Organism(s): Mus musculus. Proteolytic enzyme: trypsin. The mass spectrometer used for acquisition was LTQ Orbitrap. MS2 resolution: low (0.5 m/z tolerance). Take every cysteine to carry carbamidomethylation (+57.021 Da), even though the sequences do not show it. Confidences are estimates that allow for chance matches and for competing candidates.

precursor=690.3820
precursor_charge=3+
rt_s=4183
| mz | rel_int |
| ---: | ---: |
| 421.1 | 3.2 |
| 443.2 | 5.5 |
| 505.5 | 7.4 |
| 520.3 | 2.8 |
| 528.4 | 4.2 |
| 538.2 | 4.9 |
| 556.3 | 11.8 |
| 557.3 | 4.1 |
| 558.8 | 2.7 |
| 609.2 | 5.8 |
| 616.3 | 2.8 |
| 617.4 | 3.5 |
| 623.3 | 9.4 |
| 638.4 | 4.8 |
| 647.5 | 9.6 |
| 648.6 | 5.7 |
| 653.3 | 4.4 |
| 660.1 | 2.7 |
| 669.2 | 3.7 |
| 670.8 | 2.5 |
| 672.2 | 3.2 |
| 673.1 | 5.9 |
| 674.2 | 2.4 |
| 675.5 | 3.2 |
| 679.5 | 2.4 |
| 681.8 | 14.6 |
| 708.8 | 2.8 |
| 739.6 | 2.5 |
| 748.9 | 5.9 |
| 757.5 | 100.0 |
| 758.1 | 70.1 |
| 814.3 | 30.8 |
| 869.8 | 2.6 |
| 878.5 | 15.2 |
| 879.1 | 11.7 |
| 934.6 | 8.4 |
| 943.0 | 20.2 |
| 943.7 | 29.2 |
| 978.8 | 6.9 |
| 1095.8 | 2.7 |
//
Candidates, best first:
1. LAEELPSLTHLNLSGNNLK(+6.02)	very strong, 99%
Chemical formula: C84[13C]6H151N25O30
Explained intensity: 48%
Order taken from the database: L1-A2, S7-N12, S14-K19
Interpreted peaks: 638.4: y6, 708.8: y13++, 757.5: y14++, 814.3: y15++, 878.5: y16++, 943.0: y17++, 443.2: b4, 556.3: b5, 653.3: b6, 660.1: b12++, 623.3: y17-H2O+++ or y17-NH3+++, 557.3: b5 13C